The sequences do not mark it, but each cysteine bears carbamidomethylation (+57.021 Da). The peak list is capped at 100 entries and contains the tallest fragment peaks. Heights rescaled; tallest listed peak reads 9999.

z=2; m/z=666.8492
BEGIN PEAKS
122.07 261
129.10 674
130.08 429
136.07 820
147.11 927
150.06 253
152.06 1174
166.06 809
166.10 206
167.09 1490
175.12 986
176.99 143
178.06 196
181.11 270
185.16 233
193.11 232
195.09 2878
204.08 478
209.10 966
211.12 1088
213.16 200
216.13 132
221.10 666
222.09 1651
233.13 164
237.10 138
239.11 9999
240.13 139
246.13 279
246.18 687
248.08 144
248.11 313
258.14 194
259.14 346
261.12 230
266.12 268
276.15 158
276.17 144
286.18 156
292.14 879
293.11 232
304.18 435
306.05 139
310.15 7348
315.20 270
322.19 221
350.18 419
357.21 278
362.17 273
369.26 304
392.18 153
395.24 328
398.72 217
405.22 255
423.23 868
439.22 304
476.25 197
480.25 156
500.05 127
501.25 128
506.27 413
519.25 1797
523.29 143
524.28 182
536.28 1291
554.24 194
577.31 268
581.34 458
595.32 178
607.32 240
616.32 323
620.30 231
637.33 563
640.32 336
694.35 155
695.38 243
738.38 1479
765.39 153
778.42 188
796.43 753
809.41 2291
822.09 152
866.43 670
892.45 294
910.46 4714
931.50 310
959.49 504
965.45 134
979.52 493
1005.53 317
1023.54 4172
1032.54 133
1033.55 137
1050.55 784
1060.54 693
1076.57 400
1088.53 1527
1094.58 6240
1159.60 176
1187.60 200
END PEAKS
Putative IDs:
- THALTATTPYTR | 99%
PTMs: none
Molecular formula: C58H93N17O19
Monoisotopic mass: 1331.6834 Da
Precursor mass error: +0.4 ppm
Bond coverage: 10 of 11
Protein match: D-beta-hydroxybutyrate dehydrogenase, mitochondrial (BDH1, Q02338)
Residues: 303-314
Peak annotations:
b_2: 239.11
b_3: 310.15
y_10: 1094.58
y_8: 910.46
y_9: 1023.54
y_7: 809.41
y_4-NH3: 519.25
y_6: 738.38
y_4: 536.28
a_2: 211.12
y_1: 175.12
int HA: 209.10
b_3-H2O: 292.14
b_4: 423.23
immonium Y: 136.07
b_2-H2O: 221.10
y_5: 637.33
b_5-H2O: 506.27
y_10-H2O: 1076.57
y_2-NH3: 259.14
a_4: 395.24
y_11 2+: 616.32
y_9-H2O: 1005.53
y_8-H2O: 892.45
int ALTA: 357.21
int TPY: 362.17
int HA-CO: 181.11
b_6-H2O: 577.31
b_4-H2O: 405.22
y_11-H2O 2+: 607.32
y_5-NH3: 620.30
int PY: 261.12
int HAL: 322.19
b_5: 524.28
b_6: 595.32
int PY-CO: 233.13
int ALT: 286.18
y_2: 276.17

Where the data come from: organism=Homo sapiens. Experimental condition: clinical group: histologically normal; time: fetal; material: liver; extract: basic reversed-phase peptide fractionation; method: basic reversed-phase fractionation, LTQ Orbitrap Elite; fraction: 25. The data were collected using HCD fragmentation.